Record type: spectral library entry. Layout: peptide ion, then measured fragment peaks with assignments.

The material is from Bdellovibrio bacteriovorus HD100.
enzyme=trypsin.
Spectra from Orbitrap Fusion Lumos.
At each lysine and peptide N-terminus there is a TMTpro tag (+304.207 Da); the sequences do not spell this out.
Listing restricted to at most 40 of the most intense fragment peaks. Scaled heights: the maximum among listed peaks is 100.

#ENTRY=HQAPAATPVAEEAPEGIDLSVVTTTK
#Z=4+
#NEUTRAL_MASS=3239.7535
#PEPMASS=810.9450
<peak mz="226.82" i="100"/>
<peak mz="226.83" i="29"/>
<peak mz="230.17" i="11"/>
<peak mz="284.12" i="21"/> (int PEG)
<peak mz="321.19" i="19"/> (b3^2)
<peak mz="397.21" i="19"/> (int PVAE)
<peak mz="405.23" i="19"/> (b5^2)
<peak mz="440.75" i="16"/> (b6^2)
<peak mz="451.32" i="57"/> (y1)
<peak mz="482.27" i="48"/> (b7-H2O^2)
<peak mz="491.27" i="14"/> (b7^2)
<peak mz="512.23" i="37"/> (int PEGID)
<peak mz="517.79" i="11"/>
<peak mz="552.37" i="53"/> (y2)
<peak mz="589.34" i="31"/> (b9^2)
<peak mz="597.28" i="12"/> (int PVAEEA)
<peak mz="616.36" i="15"/>
<peak mz="624.86" i="11"/> (b10^2)
<peak mz="641.37" i="34"/> (b3)
<peak mz="653.41" i="45"/> (y3)
<peak mz="689.37" i="32"/> (b11^2)
<peak mz="753.89" i="61"/> (b12^2)
<peak mz="754.47" i="50"/> (y4)
<peak mz="780.41" i="12"/> (b13-H2O^2)
<peak mz="789.42" i="55"/> (b13^2)
<peak mz="802.42" i="44"/>
<peak mz="805.10" i="13"/>
<peak mz="853.53" i="29"/> (y5)
<peak mz="880.50" i="20"/> (b6)
<peak mz="981.54" i="38"/> (b7)
<peak mz="1036.52" i="11"/> (b18-NH3^2)
<peak mz="1039.63" i="11"/> (y7)
<peak mz="1139.07" i="13"/>
<peak mz="1195.65" i="11"/>
<peak mz="1196.14" i="28"/>
<peak mz="1196.65" i="88"/>
<peak mz="1506.78" i="12"/> (b12)
<peak mz="1577.82" i="13"/> (b13)
<peak mz="2238.18" i="14"/>
<peak mz="2981.47" i="32"/>
Confidence in the match: 0.99

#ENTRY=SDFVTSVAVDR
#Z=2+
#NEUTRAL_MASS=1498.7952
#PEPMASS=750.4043
<peak mz="175.12" i="28"/> (y1)
<peak mz="226.82" i="39"/>
<peak mz="287.14" i="23"/>
<peak mz="305.21" i="19"/> (intact tag)
<peak mz="359.15" i="8"/>
<peak mz="372.71" i="5"/>
<peak mz="376.25" i="5"/>
<peak mz="388.29" i="19"/>
<peak mz="395.23" i="8"/>
<peak mz="459.25" i="6"/>
<peak mz="461.30" i="19"/>
<peak mz="462.24" i="10"/>
<peak mz="493.76" i="6"/>
<peak mz="507.27" i="16"/> (b2)
<peak mz="522.28" i="11"/>
<peak mz="546.39" i="9"/>
<peak mz="548.30" i="17"/>
<peak mz="617.43" i="8"/>
<peak mz="646.35" i="5"/> (y6)
<peak mz="648.36" i="6"/>
<peak mz="654.34" i="11"/> (b3)
<peak mz="676.36" i="58"/>
<peak mz="688.47" i="5"/>
<peak mz="719.44" i="14"/>
<peak mz="741.40" i="6"/> (p-H2O^2)
<peak mz="753.41" i="7"/> (b4)
<peak mz="789.44" i="37"/>
<peak mz="803.49" i="9"/>
<peak mz="917.50" i="17"/>
<peak mz="923.48" i="6"/> (b6-H2O)
<peak mz="993.53" i="31"/> (y9)
<peak mz="1046.62" i="5"/>
<peak mz="1111.60" i="7"/> (b8)
<peak mz="1321.65" i="15"/>
<peak mz="1325.69" i="9"/> (b10)
<peak mz="1338.67" i="52"/>
<peak mz="1339.67" i="100"/>
<peak mz="1342.68" i="31"/>
<peak mz="1344.69" i="29"/>
<peak mz="1368.66" i="8"/>
Confidence in the match: 0.99

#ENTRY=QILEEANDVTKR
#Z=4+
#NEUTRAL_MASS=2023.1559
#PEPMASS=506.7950
<peak mz="110.07" i="14"/>
<peak mz="136.08" i="33"/>
<peak mz="183.15" i="12"/>
<peak mz="219.11" i="12"/>
<peak mz="226.81" i="7"/>
<peak mz="226.83" i="11"/>
<peak mz="247.11" i="43"/>
<peak mz="257.16" i="9"/>
<peak mz="265.12" i="20"/>
<peak mz="305.21" i="7"/> (intact tag)
<peak mz="307.68" i="8"/>
<peak mz="321.68" i="32"/>
<peak mz="326.17" i="32"/>
<peak mz="351.23" i="8"/>
<peak mz="364.22" i="7"/>
<peak mz="378.22" i="8"/>
<peak mz="404.27" i="15"/> (y4^2)
<peak mz="413.74" i="6"/>
<peak mz="432.24" i="9"/>
<peak mz="433.27" i="100"/> (b1)
<peak mz="451.32" i="44"/>
<peak mz="518.36" i="11"/> (a2)
<peak mz="518.81" i="14"/> (y6^2)
<peak mz="546.36" i="75"/> (b2)
<peak mz="554.32" i="24"/> (y7^2)
<peak mz="564.40" i="27"/>
<peak mz="578.33" i="11"/>
<peak mz="579.33" i="18"/>
<peak mz="618.85" i="32"/> (y8^2)
<peak mz="642.35" i="7"/>
<peak mz="647.86" i="28"/>
<peak mz="659.44" i="15"/> (b3)
<peak mz="674.36" i="18"/> (y9-H2O^2)
<peak mz="683.37" i="61"/> (y9^2)
<peak mz="701.46" i="8"/>
<peak mz="704.40" i="8"/>
<peak mz="739.91" i="11"/> (y10^2)
<peak mz="761.92" i="20"/>
<peak mz="1205.59" i="10"/>
<peak mz="1208.61" i="8"/>
Confidence in the match: 0.99